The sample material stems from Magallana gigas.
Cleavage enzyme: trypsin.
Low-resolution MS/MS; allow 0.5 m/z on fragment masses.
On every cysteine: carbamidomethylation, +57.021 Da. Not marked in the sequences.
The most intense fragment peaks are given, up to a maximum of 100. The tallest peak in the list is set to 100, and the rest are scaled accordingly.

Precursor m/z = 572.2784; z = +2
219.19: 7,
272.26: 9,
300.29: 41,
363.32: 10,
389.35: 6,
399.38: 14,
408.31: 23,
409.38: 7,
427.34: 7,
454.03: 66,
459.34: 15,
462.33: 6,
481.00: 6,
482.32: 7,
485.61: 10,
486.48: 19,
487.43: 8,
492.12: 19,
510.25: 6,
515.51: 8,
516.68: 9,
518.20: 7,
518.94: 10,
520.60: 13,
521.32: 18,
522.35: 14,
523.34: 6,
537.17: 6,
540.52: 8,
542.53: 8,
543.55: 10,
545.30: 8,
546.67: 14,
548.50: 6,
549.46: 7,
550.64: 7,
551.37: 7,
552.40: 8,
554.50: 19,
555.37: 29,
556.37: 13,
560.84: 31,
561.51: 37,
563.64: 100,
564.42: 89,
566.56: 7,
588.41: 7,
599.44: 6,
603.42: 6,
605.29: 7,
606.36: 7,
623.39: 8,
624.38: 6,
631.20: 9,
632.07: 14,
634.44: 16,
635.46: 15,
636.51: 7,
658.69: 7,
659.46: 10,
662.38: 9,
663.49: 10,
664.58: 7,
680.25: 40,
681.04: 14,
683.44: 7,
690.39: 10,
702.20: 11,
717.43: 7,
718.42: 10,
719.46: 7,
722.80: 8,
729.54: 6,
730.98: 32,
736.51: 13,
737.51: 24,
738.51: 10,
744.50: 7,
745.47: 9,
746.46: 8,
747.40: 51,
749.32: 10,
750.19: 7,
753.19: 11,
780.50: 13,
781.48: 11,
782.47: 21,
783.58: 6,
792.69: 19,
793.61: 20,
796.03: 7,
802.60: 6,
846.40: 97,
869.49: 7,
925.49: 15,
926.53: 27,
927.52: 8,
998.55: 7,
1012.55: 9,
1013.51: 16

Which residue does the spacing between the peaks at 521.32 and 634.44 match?
Spacing 113.12 -> leucine or isoleucine (L/I), residue mass 113.08.

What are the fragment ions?
b2+ = 219.19; b4+ = 363.32; y3+ = 408.31; y3+ 13C = 409.38; b5+ = 510.25; y4+ = 521.32; parent-H2O++ = 563.64; b6-H2O+ = 605.29; b6+ = 623.39; y5+ = 634.44; b7-H2O+ = 718.42; b7+ = 736.51; y8+ = 925.49; y9+ = 1012.55

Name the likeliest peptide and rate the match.
MSGSFLICTK - secure

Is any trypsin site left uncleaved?
The peptide contains none.

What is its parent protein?
Chaperone activity of bc1 complex-like, mitochondrial (CGI_10013295, K1Q3G8), residues 930 to 939; the same sequence is also encoded elsewhere (other genes: 3).